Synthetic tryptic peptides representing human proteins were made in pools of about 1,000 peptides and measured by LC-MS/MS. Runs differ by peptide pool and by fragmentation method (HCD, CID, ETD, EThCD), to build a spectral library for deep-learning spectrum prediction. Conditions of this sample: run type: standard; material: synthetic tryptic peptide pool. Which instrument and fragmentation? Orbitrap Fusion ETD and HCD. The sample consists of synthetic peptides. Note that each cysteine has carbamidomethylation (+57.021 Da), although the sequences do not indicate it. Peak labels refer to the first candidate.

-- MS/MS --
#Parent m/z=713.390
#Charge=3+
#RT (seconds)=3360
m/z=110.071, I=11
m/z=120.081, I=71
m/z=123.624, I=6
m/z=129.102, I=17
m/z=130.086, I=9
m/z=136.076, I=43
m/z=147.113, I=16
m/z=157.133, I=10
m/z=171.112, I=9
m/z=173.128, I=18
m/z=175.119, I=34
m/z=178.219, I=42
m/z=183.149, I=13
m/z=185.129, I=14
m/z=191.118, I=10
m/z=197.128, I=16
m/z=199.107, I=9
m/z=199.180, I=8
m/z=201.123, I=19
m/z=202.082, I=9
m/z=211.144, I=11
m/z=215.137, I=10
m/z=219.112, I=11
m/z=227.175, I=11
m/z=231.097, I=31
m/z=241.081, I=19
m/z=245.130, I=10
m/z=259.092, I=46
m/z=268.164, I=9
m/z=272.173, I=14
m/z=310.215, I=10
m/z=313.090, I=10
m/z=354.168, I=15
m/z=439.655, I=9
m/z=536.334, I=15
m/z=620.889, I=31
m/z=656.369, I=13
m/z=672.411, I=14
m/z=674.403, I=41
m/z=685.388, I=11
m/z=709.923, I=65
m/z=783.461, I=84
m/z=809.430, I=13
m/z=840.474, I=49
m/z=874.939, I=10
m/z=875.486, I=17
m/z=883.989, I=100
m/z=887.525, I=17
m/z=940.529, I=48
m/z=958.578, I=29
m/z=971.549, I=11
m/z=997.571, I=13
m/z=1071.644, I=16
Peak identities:
175.119 y1 +R
272.173 y2 +P
672.411 y6
887.525 y8 +SK
958.578 y9 +A
1071.644 y10 +L
536.334 y10(2+)
674.403 y12(2+) +YL
709.923 y13(2+) +A
783.461 y14(2+) +F
840.474 y15(2+) +N
883.989 y16(2+) +S
940.529 y17(2+) +L
259.092 b2 +EE
875.486 y16-17(2+)
241.081 b2-18
354.168 b3-18
231.097 a2
157.133 LA-28 internal
173.128 LS-28 internal
185.129 LA internal
191.118 FA-28 internal
199.180 LL-28 internal
201.123 LS internal
202.082 SN internal
219.112 FA internal
227.175 LL internal
120.081 F immonium
136.076 Y immonium
Shortlist:
1. EELSNFAYLLASKLSLSPR (high)
Formula: C97H156N24O30
Bonds covered: 12 of 18
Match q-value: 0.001
Residues the ladder does not order: Y8-L9, S12-K13, L14-S17